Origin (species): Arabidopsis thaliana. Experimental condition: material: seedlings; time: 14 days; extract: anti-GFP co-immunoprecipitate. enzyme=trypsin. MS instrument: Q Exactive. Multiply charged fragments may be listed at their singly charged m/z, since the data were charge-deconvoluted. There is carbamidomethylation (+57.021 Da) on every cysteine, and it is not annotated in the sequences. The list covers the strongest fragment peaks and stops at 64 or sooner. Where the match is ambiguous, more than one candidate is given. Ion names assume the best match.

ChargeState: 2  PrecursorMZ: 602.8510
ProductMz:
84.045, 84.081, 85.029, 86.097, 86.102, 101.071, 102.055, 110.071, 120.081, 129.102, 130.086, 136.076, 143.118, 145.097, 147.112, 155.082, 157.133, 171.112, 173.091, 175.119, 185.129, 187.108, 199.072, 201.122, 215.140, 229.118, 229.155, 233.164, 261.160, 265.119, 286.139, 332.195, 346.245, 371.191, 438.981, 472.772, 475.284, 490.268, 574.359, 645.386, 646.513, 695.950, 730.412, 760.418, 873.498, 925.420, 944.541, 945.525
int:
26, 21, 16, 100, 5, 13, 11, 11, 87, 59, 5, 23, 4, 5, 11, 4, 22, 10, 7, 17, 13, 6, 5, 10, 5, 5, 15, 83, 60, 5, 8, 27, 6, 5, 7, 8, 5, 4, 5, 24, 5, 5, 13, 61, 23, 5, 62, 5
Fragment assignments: y1 +K (147.11), y3 +KA (346.25), y4 +E (475.28), y5 +V (574.36), y6 +A (645.39), y7 +D (760.42), y8 +I (873.50), y9 +A (944.54), y9^2 (472.77), b2 +FL (261.16), b3 +A (332.20), b7 (730.41), y1-H2O (129.10), y1-NH3 (130.09), y2-NH3 (201.12), a2 (233.16), int(AV-CO) (143.12), int(LA-CO) (157.13), int(AV) (171.11), int(LA) (185.13), int(ID) (229.12), int(DAV) (286.14), int(AIDA) (371.19), imm E-H2O (84.05), imm K-NH3 (84.08), imm L/I (86.10), imm E (102.06), imm F (120.08)
Top candidate: FLAIDAVEKAK - 99%
Modified residues: none
Chemical formula: C56H93N13O16
Calculated monoisotopic mass: 1203.6863 Da
Mass error: +0.9 ppm
Bonds covered: 8 of 10
Neutral mass: 1203.687 Da